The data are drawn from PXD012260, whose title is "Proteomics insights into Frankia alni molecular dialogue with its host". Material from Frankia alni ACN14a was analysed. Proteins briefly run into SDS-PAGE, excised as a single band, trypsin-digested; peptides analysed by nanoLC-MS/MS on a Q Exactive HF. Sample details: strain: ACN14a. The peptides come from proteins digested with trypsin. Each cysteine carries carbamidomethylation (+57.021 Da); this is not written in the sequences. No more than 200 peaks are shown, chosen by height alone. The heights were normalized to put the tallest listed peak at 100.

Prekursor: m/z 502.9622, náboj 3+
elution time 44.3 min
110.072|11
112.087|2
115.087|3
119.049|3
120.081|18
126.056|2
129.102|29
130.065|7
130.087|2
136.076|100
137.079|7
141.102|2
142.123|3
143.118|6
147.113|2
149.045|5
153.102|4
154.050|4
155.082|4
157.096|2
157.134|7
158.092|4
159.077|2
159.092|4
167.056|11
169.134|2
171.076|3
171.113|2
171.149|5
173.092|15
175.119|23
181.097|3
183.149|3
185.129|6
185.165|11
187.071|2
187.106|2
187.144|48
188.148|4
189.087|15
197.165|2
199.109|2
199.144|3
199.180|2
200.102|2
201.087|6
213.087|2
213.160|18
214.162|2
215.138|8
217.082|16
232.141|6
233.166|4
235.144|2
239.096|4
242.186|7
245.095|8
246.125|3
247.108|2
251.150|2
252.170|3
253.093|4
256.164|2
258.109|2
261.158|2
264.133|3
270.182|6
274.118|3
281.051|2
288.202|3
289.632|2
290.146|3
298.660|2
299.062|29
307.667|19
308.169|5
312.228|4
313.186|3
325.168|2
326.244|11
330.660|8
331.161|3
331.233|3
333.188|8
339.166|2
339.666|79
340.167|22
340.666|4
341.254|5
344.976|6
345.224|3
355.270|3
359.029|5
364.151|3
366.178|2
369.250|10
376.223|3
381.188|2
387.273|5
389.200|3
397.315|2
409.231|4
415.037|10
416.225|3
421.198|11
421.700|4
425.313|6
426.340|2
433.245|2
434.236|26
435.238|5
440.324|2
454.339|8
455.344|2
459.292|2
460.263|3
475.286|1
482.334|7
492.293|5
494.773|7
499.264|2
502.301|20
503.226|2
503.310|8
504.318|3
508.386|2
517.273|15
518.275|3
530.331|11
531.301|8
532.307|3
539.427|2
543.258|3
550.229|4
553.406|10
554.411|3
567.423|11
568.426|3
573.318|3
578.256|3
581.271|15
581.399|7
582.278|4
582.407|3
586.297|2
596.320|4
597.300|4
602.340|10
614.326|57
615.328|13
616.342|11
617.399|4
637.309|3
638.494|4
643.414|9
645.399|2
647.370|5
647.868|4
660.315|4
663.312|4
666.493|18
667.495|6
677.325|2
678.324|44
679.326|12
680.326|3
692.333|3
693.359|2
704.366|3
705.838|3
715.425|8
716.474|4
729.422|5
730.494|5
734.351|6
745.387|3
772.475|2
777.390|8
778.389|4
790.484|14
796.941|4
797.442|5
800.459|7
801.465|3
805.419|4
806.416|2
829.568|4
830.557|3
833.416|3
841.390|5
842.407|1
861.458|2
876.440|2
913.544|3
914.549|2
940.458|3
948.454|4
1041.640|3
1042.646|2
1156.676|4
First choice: IKLVLVYPM[+15.9949]TTGR (0.99)
Modifications: oxidation on M9
Monoisotopic mass: 1505.8640 Da
Error: +0.5 ppm
Backbone bonds with an ion: 11 of 12
Stretches of unproven order: I1-K2
Interpreted peaks: 112.087 immonium R-NH3; 136.076 immonium Y; 137.079 immonium Y isotope; 158.092 y1-NH3; 169.134 b3-H2O++; 175.119 y1; 232.141 y2; 242.186 b2; 307.667 y6-CH4SO++; 308.169 y6-CH4SO++ isotope; 312.228 internal VLV; 326.244 internal LVL; 330.660 y6-H2O++; 331.161 y6-H2O++ isotope; 333.188 y3; 339.666 y6++; 340.167 y6++ isotope; 340.666 y6++ 2nd isotope; 341.254 internal KLV; 355.270 b3; 376.223 internal LVY; 389.200 y7-CH4SO++; 416.225 y4-H2O; 421.198 y7++; 421.700 y7++ isotope; 425.313 internal LVLV; 434.236 y4; 435.238 y4 isotope; 454.339 b4; 455.344 b4 isotope; 517.273 y5-CH4SO; 518.275 y5-CH4SO isotope; 539.427 a5; 567.423 b5; 568.426 b5 isotope; 581.271 y5; 582.278 y5 isotope; 614.326 y6-CH4SO; 615.328 y6-CH4SO isotope; 638.494 a6; 660.315 y6-H2O; 666.493 b6; 667.495 b6 isotope; 678.324 y6; 679.326 y6 isotope; 680.326 y6 2nd isotope; 777.390 y7-CH4SO; 778.389 y7-CH4SO isotope; 841.390 y7; 940.458 y8; 1156.676 b10-H2O
Looks chimeric with: SEFLAQLAK, 2+, precursor 503.78. Ions: 147.113 y1; 217.082 b2; 331.233 y3; 364.151 b3; 459.292 y4; 530.331 y5; 643.414 y6; 790.484 y7